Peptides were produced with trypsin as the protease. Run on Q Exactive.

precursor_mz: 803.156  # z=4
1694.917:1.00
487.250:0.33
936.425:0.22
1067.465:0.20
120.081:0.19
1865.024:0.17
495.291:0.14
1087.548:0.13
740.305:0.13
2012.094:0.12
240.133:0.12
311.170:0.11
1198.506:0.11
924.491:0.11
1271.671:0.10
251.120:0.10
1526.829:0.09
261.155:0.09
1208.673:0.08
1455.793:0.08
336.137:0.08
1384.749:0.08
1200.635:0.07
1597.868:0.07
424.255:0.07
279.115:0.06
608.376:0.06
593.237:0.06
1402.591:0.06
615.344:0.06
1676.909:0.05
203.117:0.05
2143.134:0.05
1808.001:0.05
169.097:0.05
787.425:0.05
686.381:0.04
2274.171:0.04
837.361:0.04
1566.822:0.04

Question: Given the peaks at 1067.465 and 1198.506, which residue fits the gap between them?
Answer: A difference of 131.041 is observed; it matches methionine (M), residue mass 131.040.

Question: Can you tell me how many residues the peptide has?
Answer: Residues: 29.

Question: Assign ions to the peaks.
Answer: y16 1694.917 | y4 487.250 | b8 936.425 | b9 1067.465 | imm(F) 120.081 | y18 1865.024 | PAAALA internal 495.291 | y9 1087.548 | b6 740.305 | y19 2012.094 | PAA internal 240.133 | PAAA internal 311.170 | b10 1198.506 | y8 924.491 | y11 1271.671 | a2 251.120 | y14 1526.829 | y2 261.155 | y13 1455.793 | MFG internal 336.137 | y12 1384.749 | y10 1200.635 | y15 1597.868 | PAAAL internal 424.255 | b2 279.115 | b5 593.237 | b12 1402.591 | y5 615.344 | y16-H2O 1676.909 | y20 2143.134 | y17 1808.001 | PA internal 169.097 | y7 787.425 | y6 686.381 | y21 2274.171 | b7 837.361

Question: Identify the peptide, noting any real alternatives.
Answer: FMQGEFPVMMFGLPAAALAIYHTAKPENK (99%)

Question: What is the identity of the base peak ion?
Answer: The ion y16 gives the peak at m/z 1694.917; it corresponds to the last 16 residues (PAAALAIYHTAKPENK), charge 1+.